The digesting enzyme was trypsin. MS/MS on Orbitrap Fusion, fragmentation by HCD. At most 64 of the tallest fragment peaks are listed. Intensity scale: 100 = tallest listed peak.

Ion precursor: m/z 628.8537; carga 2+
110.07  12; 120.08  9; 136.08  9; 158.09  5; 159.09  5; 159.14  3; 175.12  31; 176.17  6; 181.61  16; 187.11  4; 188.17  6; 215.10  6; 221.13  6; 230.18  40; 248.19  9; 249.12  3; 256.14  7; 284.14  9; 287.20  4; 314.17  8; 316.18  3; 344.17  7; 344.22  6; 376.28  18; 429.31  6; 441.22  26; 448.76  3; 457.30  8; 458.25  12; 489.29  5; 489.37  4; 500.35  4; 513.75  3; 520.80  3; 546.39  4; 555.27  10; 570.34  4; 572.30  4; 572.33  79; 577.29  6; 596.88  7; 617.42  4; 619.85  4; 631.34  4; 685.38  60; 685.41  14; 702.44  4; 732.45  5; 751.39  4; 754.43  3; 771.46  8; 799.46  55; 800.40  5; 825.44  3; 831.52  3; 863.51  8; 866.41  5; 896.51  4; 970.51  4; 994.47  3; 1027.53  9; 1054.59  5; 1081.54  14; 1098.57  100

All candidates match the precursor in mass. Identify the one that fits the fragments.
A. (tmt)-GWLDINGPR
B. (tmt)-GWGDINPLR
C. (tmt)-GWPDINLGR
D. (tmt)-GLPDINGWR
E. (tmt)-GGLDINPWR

(E)
b and y ions matched in the spectrum: 3 for A, 3 for B, 3 for C, 4 for D and 13 for E.

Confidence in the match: confident
Fragment matches: 175.12 -> y1; 458.25 -> y3; 572.30 -> y4; 685.38 -> y5; 800.40 -> y6; 970.51 -> y8; 287.20 -> b1; 344.22 -> b2; 457.30 -> b3; 572.33 -> b4; 685.41 -> b5; 799.46 -> b6; 896.51 -> b7; 158.09 -> y1-NH3; 344.17 -> y2-NH3; 441.22 -> y3-NH3; 555.27 -> y4-NH3; 429.31 -> a3; 771.46 -> a6; 619.85 -> p-H2O++; 256.14 -> int PW-CO; 284.14 -> int PW; 159.09 -> imm W